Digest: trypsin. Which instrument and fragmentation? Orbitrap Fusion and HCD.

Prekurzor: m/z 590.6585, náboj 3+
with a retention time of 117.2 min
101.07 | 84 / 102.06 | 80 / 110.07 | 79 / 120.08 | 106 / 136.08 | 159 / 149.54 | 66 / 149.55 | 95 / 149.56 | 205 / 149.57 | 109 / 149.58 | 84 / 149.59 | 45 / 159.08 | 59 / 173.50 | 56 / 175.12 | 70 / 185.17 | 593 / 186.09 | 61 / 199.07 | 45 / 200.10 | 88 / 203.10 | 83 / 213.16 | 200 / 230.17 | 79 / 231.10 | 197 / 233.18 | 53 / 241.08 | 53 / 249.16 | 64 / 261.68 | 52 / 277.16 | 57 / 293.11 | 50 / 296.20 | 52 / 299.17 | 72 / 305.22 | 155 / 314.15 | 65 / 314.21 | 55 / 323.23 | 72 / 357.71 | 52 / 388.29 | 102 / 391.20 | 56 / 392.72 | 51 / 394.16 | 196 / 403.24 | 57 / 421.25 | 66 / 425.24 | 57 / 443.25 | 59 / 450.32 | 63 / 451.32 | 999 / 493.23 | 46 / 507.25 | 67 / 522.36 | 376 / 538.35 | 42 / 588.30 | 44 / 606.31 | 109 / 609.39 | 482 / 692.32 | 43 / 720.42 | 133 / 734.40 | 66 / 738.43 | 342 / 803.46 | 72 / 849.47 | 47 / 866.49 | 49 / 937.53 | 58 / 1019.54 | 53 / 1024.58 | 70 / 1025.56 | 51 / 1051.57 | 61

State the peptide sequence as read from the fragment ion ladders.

The uncharged mass of the precursor at m/z 590.6585 (3+) is 1768.954 Da.

y ions in order from the C-terminus, measured from water plus a proton (19.018):
y1 451.32: +432.30 = K(+304.21)
y2 522.36: +71.04 = A
y3 609.39: +87.03 = S
y4 738.43: +129.04 = E
y5 866.49: +128.06 = Q
y6 937.53: +71.04 = A
y7 1051.57: +114.04 = N
From the final y ion to the full peptide (MH+): 718.39 = a gap, left open

For the b series, read from the N-terminus and start from a proton (1.007):
b2 213.16: +212.15 = a gap consistent with L/I + V
b3 314.21: +101.05 = T
b4 443.25: +129.04 = E
b5 606.31: +163.06 = Y

From b 606.31, y 1051.57 and the neutral mass: 113.09 = L/I

Together the steps give <212.15>TEYLNAQESAK(+304.21), with each open stretch written as its mass. L = Leu or Ile.

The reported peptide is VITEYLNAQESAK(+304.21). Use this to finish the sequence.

VI accounts for the 212.15 gap (calc. 212.152).
Total: 1768.953 Da calculated, 1768.954 Da from the precursor.

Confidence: 99%
Fragment assignments: 451.32 [y1+]; 522.36 [y2+]; 261.68 [y2++]; 609.39 [y3+]; 738.43 [y4+]; 866.49 [y5+]; 937.53 [y6+]; 1051.57 [y7+]; 213.16 [b2+]; 314.21 [b3+]; 443.25 [b4+]; 606.31 [b5+]; 720.42 [y4-H2O+]; 849.47 [y5-NH3+]; 296.20 [b3-H2O+]; 425.24 [b4-H2O+]; 588.30 [b5-H2O+]; 185.17 [a2+]; 159.08 [int SA]; 186.09 [int NA]; 200.10 [int AQ]; 203.10 [int TE-CO]; 231.10 [int TE]; 249.16 [int YL-CO]; 277.16 [int YL]; 293.11 [int EY]; 299.17 [int LNA]; 314.15 [int NAQ]; 391.20 [int YLN]; 394.16 [int TEY]; 507.25 [int ITEY]; 101.07 [immonium Q]; 102.06 [immonium E]; 136.08 [immonium Y]; 305.22 [tag ion]